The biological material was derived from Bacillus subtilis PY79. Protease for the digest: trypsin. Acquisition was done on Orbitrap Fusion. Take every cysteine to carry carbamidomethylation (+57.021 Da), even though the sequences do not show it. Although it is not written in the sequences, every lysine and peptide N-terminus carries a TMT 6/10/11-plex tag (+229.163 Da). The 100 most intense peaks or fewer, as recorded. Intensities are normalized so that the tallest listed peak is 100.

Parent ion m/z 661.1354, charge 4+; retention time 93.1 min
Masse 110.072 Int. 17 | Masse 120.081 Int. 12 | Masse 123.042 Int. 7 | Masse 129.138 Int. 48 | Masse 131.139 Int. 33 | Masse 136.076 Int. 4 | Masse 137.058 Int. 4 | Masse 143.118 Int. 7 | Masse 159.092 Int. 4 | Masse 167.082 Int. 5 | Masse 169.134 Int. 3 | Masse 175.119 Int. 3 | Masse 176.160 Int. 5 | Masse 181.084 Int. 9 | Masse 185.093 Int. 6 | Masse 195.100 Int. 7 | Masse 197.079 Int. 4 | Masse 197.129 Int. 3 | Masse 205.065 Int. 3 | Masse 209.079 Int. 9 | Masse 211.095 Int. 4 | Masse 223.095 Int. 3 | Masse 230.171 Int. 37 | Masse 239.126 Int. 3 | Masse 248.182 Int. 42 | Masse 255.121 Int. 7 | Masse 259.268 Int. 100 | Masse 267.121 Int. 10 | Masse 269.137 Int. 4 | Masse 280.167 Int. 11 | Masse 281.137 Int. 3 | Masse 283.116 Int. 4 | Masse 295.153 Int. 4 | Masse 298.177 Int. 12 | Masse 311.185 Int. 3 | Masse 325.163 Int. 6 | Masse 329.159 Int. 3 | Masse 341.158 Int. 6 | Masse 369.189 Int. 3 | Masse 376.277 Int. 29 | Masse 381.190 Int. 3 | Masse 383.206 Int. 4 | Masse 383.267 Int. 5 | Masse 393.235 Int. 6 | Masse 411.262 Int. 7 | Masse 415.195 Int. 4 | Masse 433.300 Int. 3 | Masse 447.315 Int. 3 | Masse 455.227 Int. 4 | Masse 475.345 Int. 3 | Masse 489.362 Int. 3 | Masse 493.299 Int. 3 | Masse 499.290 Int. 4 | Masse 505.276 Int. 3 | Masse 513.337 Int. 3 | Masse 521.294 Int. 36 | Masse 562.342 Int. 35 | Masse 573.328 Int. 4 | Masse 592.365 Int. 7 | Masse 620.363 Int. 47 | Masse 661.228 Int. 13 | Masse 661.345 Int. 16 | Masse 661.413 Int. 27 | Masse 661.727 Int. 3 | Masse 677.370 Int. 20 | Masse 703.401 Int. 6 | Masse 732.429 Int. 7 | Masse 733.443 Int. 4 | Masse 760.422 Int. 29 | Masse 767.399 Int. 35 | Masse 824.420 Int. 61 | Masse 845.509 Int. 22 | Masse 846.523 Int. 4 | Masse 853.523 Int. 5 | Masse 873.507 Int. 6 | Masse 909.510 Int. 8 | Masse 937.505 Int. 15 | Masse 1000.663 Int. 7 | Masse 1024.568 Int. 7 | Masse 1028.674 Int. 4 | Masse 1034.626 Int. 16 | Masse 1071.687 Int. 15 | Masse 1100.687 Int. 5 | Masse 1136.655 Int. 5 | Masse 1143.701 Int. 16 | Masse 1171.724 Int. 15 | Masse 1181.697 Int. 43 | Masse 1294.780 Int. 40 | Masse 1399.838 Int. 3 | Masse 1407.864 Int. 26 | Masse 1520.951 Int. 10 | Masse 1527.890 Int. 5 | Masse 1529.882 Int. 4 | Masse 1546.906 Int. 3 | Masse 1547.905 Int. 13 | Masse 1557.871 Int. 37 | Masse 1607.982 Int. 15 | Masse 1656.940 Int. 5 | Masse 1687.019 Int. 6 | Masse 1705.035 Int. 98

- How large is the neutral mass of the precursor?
  Evaluating 4 × (m/z − 1.00728) gives 2640.512 Da.

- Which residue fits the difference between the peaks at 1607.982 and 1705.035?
  Gap 97.053: proline (P), residue mass 97.053.

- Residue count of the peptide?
  17 residues long.

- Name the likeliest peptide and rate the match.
  1. YQVM(ox)GIPSLLIFKN(deam)GEK (confidence 99%)

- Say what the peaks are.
  376.277 → y1
562.342 → y3
677.370 → y4
1034.626 → y5
1181.697 → y6
1294.780 → y7
1407.864 → y8
1520.951 → y9
1607.982 → y10
1705.035 → y11
393.235 → b1
521.294 → b2
620.363 → b3
767.399 → b4
824.420 → b5
937.505 → b6
1687.019 → y11-H2O
703.401 → b4-CH4SO
760.422 → b5-CH4SO
873.507 → b6-CH4SO
493.299 → a2
592.365 → a3
909.510 → a6
167.082 → int PS-H2O
185.093 → int PS
205.065 → int M(ox)G
280.167 → int IPS-H2O
298.177 → int IPS
411.262 → int IPSL
733.443 → int IFKN(deam)
120.081 → immonium F
136.076 → immonium Y
230.171 → cleaved tag
129.138 → reporter
131.139 → reporter

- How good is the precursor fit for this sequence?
  Theoretical m/z = 661.1365, thus error = -1.7 ppm.

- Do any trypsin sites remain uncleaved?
  The chain stayed uncut after K13, which makes 1.

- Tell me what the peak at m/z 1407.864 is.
  The m/z 1407.864 peak is y8, meaning the last 8 residues (LIFKNGEK), charge 1+.